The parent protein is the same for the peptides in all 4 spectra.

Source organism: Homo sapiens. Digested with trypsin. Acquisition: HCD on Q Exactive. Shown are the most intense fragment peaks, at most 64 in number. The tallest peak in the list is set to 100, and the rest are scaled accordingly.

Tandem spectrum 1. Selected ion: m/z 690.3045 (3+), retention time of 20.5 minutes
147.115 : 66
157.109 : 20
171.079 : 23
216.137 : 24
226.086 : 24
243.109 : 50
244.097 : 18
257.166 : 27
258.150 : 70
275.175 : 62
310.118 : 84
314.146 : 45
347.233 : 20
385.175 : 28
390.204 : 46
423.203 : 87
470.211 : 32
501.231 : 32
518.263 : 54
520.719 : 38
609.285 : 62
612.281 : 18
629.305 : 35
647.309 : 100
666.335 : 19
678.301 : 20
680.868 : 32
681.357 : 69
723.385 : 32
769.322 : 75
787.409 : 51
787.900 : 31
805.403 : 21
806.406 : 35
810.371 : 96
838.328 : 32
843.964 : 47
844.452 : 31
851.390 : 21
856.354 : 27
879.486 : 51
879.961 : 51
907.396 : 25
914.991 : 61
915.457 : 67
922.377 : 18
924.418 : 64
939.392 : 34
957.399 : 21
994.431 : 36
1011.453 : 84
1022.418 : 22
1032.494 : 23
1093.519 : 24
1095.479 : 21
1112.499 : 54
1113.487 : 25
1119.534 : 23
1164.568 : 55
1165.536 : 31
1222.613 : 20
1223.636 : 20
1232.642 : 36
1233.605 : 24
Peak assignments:
- 147.115: y(1)
- 244.097: internal-QD
- 257.166: y(2)-H2O
- 258.150: y(2)-NH3
- 275.175: y(2)
- 310.118: b(3)
- 390.204: y(3)
- 423.203: b(4)
- 501.231: y(4)-NH3
- 518.263: y(4)
- 520.719: b(9)-H2O++
- 609.285: b(5)
- 647.309: y(5)
- 769.322: b(6)
- 810.371: y(6)
- 856.354: b(7)
- 907.396: y(7)-NH3
- 924.418: y(7)
- 939.392: b(8)-H2O
- 957.399: b(8)
- 994.431: y(8)-NH3
- 1011.453: y(8)
- 1095.479: y(9)-NH3
- 1112.499: y(9)
Call: DGHLWC[Carbamidomethyl]STTSNYEQDQK
P(correct): 99%

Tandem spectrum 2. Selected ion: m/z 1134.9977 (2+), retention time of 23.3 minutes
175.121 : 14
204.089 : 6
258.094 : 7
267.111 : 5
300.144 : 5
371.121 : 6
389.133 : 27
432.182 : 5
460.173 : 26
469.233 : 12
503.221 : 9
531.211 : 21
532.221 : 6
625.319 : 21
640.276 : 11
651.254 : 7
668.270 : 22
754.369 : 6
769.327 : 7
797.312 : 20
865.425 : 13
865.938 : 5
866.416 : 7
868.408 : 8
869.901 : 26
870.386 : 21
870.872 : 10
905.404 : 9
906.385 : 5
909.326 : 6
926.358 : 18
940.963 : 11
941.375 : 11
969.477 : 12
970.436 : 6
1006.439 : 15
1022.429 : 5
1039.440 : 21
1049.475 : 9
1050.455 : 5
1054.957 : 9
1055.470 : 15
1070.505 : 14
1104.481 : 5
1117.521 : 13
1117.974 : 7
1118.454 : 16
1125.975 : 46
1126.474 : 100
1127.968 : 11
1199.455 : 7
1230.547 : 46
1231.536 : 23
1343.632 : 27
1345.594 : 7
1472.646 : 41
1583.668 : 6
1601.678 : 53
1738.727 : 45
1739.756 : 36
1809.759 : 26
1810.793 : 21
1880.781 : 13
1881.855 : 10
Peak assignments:
- 175.121: y(1)
- 258.094: b(2)
- 267.111: internal-HE
- 371.121: b(3)-H2O
- 389.133: b(3)
- 460.173: b(4)
- 469.233: y(3)
- 531.211: b(5)
- 625.319: y(5)
- 640.276: a(6)
- 668.270: b(6)
- 754.369: y(6)
- 797.312: b(7)
- 868.408: y(7)
- 869.901: y(14)++
- 905.404: y(15)++
- 926.358: b(8)
- 1006.439: y(17)++
- 1039.440: b(9)
- 1054.957: y(18)++
- 1070.505: y(9)
- 1125.975: precursor-H2O++
- 1126.474: precursor-NH3++
- 1199.455: b(10)
- 1230.547: y(10)
- 1343.632: y(11)
- 1472.646: y(12)
- 1583.668: y(13)-H2O
- 1601.678: y(13)
Call: C[Carbamidomethyl]PMAAHEEIC[Carbamidomethyl]TTNEGVMYR
P(correct): 99%

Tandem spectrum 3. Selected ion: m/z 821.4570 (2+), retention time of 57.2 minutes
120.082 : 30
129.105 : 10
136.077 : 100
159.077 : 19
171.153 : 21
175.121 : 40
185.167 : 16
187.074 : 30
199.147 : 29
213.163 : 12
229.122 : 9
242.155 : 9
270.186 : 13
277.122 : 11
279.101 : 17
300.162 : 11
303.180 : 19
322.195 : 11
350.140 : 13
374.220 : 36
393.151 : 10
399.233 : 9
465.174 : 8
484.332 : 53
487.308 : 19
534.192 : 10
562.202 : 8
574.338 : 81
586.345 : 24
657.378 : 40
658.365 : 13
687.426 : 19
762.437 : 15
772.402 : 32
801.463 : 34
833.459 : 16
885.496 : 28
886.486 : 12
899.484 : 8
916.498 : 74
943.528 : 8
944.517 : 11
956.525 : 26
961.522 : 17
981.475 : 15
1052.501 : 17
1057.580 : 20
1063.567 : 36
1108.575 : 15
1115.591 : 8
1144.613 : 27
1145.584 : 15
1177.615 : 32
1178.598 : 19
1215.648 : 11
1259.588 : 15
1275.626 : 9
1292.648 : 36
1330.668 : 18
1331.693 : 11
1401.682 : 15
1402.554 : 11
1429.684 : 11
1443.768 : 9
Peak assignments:
- 171.153: a(2)
- 175.121: y(1)
- 199.147: b(2)
- 300.162: internal-IDA
- 586.345: y(5)
- 657.378: y(6)
- 772.402: y(7)
- 885.496: y(8)
- 956.525: y(9)
- 1057.580: y(10)
- 1144.613: y(11)
- 1215.648: y(12)
- 1330.668: y(13)
- 1443.768: y(14)
Call: VVIDASTAIDAPSNLR
P(correct): 99%

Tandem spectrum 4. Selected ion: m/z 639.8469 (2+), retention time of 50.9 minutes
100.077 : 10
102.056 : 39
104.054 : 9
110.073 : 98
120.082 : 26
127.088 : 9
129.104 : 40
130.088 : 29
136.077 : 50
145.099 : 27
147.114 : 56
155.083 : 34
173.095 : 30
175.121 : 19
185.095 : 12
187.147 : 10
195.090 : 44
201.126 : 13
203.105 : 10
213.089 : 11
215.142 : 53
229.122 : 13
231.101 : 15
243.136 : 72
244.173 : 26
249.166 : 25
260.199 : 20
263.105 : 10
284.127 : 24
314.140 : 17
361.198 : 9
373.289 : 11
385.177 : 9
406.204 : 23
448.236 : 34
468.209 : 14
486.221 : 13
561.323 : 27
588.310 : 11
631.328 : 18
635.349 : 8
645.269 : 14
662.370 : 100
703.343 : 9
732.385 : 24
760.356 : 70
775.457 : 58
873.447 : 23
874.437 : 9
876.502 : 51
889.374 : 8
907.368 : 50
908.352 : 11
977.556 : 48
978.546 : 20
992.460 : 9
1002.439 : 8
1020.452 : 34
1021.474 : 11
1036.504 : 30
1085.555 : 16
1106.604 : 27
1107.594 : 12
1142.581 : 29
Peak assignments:
- 102.056: imm E
- 145.099: a(2)
- 155.083: b(2)-H2O
- 173.095: b(2)
- 175.121: y(1)
- 284.127: b(3)-H2O
- 361.198: y(2)
- 385.177: b(4)-H2O
- 448.236: y(3)
- 486.221: b(5)-H2O
- 561.323: y(4)
- 631.328: precursor-NH3++
- 662.370: y(5)
- 775.457: y(6)
- 876.502: y(7)
- 977.556: y(8)
- 1106.604: y(9)
Call: ATETTITISWR
P(correct): 99%

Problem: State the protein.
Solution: Fibronectin (FN1, P02751).